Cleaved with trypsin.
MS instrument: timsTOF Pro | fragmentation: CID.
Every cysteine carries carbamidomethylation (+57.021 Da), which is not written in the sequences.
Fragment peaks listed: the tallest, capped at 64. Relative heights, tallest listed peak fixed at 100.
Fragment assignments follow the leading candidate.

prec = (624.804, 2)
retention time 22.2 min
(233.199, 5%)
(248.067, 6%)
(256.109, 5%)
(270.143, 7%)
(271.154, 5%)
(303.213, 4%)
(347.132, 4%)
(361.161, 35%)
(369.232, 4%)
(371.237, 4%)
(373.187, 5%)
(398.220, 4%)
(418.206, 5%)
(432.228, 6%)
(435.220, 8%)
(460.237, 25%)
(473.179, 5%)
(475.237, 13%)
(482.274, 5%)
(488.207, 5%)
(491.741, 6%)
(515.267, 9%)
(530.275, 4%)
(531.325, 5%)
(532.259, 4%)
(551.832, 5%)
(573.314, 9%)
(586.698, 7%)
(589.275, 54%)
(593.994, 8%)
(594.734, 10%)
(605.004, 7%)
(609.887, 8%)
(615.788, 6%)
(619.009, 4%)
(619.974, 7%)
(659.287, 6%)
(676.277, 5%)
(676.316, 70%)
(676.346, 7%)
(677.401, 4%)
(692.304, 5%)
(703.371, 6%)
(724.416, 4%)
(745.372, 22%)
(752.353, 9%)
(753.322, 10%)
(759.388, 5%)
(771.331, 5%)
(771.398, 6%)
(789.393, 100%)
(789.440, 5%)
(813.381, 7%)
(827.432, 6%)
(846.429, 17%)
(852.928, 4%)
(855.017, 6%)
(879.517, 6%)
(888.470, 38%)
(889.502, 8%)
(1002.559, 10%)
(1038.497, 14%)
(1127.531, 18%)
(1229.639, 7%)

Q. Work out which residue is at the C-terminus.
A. It is arginine (R).

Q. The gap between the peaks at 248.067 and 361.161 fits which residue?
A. A residue mass of 113.084, that of leucine or isoleucine (L/I), matches the observed gap of 113.094.

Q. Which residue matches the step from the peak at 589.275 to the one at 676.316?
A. The residue mass of serine (S) is 87.032, which matches the gap of 87.041.

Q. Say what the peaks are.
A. b2 at 248.067, b3 at 361.161, y4 at 418.206, y5 at 475.237, y6 at 532.259, b5 at 573.314, y7 at 589.275, p-H2O^2 at 615.788, y8-NH3 at 659.287, y8 at 676.316, y9-H2O at 771.398, y9 at 789.393, b9-H2O at 813.381, y10 at 888.470

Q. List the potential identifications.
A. SCIVLSGGGGEGR
Posterior probability: 99%
Alternative assignments: none

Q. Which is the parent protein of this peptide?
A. SEC12-like protein 2 (STL2P, Q39221), residues 58 to 70 (other genes whose proteins hold it: 3).

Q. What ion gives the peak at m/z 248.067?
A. Peak m/z 248.067 -> b2: the first 2 residues (SC), charge 1+.

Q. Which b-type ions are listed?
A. b2, b3 and b5.

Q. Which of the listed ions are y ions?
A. y4, y5, y6, y7, y8, y9 and y10.